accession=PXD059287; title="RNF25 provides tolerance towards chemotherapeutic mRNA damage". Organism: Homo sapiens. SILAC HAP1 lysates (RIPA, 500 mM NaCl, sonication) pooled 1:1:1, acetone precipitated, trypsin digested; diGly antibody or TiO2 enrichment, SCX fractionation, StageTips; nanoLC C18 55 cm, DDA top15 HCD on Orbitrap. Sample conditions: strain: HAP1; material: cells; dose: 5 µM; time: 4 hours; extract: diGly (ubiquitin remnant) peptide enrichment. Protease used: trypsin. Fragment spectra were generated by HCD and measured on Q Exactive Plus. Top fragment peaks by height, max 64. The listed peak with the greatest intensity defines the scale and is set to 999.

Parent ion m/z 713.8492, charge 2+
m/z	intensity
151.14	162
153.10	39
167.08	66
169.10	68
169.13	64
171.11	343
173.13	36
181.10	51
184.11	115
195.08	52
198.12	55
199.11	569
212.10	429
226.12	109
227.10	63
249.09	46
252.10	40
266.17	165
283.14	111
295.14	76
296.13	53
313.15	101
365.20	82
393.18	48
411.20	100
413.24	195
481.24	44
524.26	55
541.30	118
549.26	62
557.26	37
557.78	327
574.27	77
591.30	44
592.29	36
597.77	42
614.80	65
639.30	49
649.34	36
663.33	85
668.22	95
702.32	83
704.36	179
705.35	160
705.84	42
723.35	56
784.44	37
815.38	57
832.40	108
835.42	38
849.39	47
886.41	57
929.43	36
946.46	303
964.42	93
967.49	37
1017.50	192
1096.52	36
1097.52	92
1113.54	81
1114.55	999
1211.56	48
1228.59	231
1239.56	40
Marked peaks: 151.14 y1 | 266.17 y2 | 413.24 y3 | 541.30 y4 | 704.36 y5 | 832.40 y6 | 946.46 y7 | 1017.50 y8 | 1114.55 y9 | 557.78 y9++ | 1228.59 y10 | 614.80 y10++ | 663.33 y11++ | 199.11 b2 | 313.15 b3 | 481.24 b5 | 723.35 b7 | 886.41 b8 | 524.26 y4-NH3 | 815.38 y6-NH3 | 929.43 y7-NH3 | 1096.52 y9-H2O | 1097.52 y9-NH3 | 549.26 y9-NH3++ | 1211.56 y10-NH3 | 181.10 b2-H2O | 295.14 b3-H2O | 296.13 b3-NH3 | 393.18 b4-NH3 | 171.11 a2 | 169.10 int. PA | 184.11 int. PN-CO | 212.10 int. PN | 283.14 int. NPA | 411.20 int. PANQ | 574.27 int. PANQY | 702.32 int. PANQYQ
Likeliest peptide: TPNPANQYQFDK[Label:2H(4)] [0.99]
Modifications: a SILAC label on K12
Mass error: +0.8 ppm
Cleavages seen: 11 of 11
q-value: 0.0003
From protein: THO complex subunit 5 (THOC5, Q13769)
Position in protein: 413-424
Residues whose order the peaks leave open: none